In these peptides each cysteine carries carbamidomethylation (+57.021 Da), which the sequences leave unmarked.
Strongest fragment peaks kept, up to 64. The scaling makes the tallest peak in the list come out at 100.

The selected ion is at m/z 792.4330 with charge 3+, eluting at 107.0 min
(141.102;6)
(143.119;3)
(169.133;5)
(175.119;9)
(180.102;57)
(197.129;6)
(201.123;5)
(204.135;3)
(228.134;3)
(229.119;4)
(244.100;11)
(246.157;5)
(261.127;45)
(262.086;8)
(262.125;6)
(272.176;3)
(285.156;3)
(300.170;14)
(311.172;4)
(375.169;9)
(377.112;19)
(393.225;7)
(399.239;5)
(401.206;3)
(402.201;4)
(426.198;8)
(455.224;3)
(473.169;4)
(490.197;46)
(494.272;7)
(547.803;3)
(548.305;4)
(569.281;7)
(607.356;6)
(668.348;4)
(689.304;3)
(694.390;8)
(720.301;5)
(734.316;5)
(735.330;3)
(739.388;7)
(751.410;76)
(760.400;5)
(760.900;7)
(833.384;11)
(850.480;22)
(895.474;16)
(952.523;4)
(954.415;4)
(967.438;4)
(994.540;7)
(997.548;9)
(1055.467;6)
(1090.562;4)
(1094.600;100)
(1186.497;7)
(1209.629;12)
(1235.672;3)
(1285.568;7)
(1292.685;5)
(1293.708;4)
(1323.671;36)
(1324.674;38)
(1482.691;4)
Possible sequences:
#1 VSNTAGGAALGALGGALVGVAVGGGGHGK: high
PTMs: none
Error: +2.3 ppm
Matched intensity: 8%
Cleavages seen: 9 of 28
Observed mass: 2374.277 Da
Marked peaks:
| m/z | ion |
|---|---|
| 204.14 | y(2) |
| 402.20 | b(4) |
| 455.22 | b(5)-H2O |
| 569.28 | y(7) |
| 668.35 | y(8) |
| 739.39 | y(9) |
| 895.47 | y(11) |
| 994.54 | y(12) |
| 1235.67 | y(15) |
| 1292.69 | y(16) |
Another precursor seems to contribute: IM(+15.99)NDPFVGSLTFAR/2 at m/z 792.39, with y(1) 175.12, y(2) 246.16, b(2) 261.13, b(3) 375.17, y(3) 393.23, b(4) 490.20, y(4) 494.27, y(5) 607.36, y(6) 694.39, b(6) 734.32, y(7) 751.41, b(7) 833.38, y(8) 850.48, y(9) 997.55, y(10) 1094.60, y(11) 1209.63, y(12) 1323.67

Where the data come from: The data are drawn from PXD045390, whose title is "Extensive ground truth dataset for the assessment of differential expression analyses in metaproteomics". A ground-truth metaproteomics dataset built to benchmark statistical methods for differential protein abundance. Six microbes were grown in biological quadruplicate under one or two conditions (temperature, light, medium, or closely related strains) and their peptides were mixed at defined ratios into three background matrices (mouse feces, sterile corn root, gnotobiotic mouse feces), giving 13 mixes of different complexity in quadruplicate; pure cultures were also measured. The proteins underwent trypsin digestion. The spectra come from Orbitrap Exploris 480, and fragmentation was by HCD.